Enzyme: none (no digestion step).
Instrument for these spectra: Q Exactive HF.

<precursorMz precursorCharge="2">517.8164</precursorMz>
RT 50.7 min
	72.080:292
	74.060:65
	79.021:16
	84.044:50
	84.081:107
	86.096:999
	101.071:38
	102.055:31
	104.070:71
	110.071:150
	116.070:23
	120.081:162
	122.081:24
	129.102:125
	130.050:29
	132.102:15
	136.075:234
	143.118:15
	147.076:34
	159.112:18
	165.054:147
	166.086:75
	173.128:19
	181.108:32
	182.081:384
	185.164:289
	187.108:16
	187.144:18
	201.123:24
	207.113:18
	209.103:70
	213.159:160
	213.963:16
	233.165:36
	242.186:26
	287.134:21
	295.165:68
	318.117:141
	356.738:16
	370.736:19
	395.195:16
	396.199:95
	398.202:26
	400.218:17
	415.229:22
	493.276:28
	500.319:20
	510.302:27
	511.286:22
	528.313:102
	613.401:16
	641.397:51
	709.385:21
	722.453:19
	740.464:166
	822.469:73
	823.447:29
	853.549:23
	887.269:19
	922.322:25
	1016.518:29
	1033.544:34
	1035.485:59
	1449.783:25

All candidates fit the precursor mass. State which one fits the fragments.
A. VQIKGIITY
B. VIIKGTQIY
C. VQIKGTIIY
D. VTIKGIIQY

Answer: B
Matches (b and y ions) = 2 for A, 8 for B, 5 for C and 3 for D.

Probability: 98%
Fragment annotation: 72.080 = Imm-V | 74.060 = Imm-T | 84.044 = Imm-Q-NH3 | 84.081 = Imm-K-NH3 | 86.096 = Imm-L/I | 101.071 = Imm-Q | 136.075 = Imm-Y | 182.081 = y1 | 185.164 = a2 | 213.159 = b2 | 242.186 = internal IK | 287.134 = internal GTQ | 295.165 = y2 | 370.736 = b7²⁺ | 400.218 = internal GTQI | 415.229 = internal KGTQ | 709.385 = y6 | 722.453 = b7-H2O | 740.464 = b7 | 822.469 = y7 | 853.549 = b8